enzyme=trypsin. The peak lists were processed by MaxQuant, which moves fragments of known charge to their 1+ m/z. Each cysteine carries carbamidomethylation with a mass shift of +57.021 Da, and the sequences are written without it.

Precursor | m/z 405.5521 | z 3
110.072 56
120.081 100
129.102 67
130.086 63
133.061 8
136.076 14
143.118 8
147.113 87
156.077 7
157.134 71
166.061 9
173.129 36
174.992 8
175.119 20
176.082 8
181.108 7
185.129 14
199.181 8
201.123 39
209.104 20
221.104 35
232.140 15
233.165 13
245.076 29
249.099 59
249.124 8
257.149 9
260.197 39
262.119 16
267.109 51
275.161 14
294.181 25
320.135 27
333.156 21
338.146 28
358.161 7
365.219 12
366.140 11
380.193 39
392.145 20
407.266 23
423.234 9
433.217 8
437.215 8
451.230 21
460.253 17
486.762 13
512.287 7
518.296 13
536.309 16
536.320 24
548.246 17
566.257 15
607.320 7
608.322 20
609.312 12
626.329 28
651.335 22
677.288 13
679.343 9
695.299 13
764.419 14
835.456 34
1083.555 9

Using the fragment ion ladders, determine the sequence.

The precursor at m/z 405.5521 with charge 3+ has a neutral mass of 1213.634 Da.

y ladder from the C-terminus, baseline water + proton = 19.018:
y1 147.113: +128.095 = K
y2 260.197: +113.084 = L/I
y3 407.266: +147.069 = F
y4 536.309: +129.043 = E
y5 651.335: +115.026 = D
y6 764.419: +113.084 = L/I
y7 835.456: +71.037 = A
Last y -> MH+ (whole peptide): 379.19 = a gap that this step does not resolve

b series read N-terminus first; origin at a proton (1.007):
b? 380.193: +379.186 = a gap that this step does not resolve
b? 451.230: +71.037 = A
b? 679.343: +228.113 = a gap that fits D + L/I, or E + V, or M + P (order open)

Together the steps give [379.186]ALDEFLK, with each open stretch written as its mass. Mass does not tell L from I, so L stands for either.

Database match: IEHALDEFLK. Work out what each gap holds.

IEH accounts for the 379.186 gap (calc. 379.186).
The peptide's calculated mass is 1213.634 Da.

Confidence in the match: very high
Labelled peaks: 147.113 = y1, 260.197 = y2, 407.266 = y3, 536.309 = y4, 651.335 = y5, 764.419 = y6, 835.456 = y7, 486.762 = y8^2+, 380.193 = b3, 451.230 = b4, 679.343 = b6, 129.102 = y1-H2O, 130.086 = y1-NH3, 518.296 = y4-H2O, 1083.555 = y9-H2O, 433.217 = b4-H2O, 423.234 = a4, 320.135 = internal EHA-H2O, 338.146 = internal EHA, 358.161 = internal LDE, 392.145 = internal DEF, 437.215 = internal HALD, 110.072 = H immonium, 120.081 = F immonium